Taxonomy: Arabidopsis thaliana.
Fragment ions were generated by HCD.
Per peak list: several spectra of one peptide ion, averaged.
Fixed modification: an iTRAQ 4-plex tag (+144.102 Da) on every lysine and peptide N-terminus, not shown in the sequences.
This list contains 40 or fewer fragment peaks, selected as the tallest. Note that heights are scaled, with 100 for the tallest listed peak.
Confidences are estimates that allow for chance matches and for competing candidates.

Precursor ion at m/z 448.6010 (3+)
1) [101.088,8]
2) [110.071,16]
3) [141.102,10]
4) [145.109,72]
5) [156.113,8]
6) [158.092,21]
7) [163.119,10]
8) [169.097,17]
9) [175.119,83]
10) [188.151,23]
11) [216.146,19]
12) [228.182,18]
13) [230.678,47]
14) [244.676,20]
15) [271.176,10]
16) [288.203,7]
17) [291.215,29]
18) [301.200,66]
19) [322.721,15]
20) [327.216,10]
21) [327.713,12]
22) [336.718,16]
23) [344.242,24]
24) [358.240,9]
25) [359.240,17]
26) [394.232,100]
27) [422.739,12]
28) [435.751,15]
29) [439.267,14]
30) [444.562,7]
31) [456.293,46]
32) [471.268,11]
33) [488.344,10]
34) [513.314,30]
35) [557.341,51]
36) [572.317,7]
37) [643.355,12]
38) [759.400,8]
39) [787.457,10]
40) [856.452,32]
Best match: AKPSDTPALR
Chance of being right: 99%
Formula: C53[13C]6H102N16[15N]2O17
Share of listed intensity explained: 65%
Bond coverage: 9 of 9
Taxon: Arabidopsis thaliana
Order not fixed by the main ion series: none
Fragment annotation: 175.119 y1 | 288.203 y2 | 359.240 y3 | 456.293 y4 | 557.341 y5 | 759.400 y7 | 856.452 y8 | 216.146 b1 | 488.344 b2 | 244.676 b2²⁺ | 336.718 b4²⁺ | 787.457 b5 | 394.232 b5²⁺ | 158.092 y1-NH3 | 271.176 y2-NH3 | 439.267 y4-NH3 | 327.713 b4-H2O²⁺ | 435.751 b6-H2O²⁺ | 188.151 a1 | 141.102 internal-PA-CO | 169.097 internal-PA | 572.317 internal-KPSD | 145.109 whole tag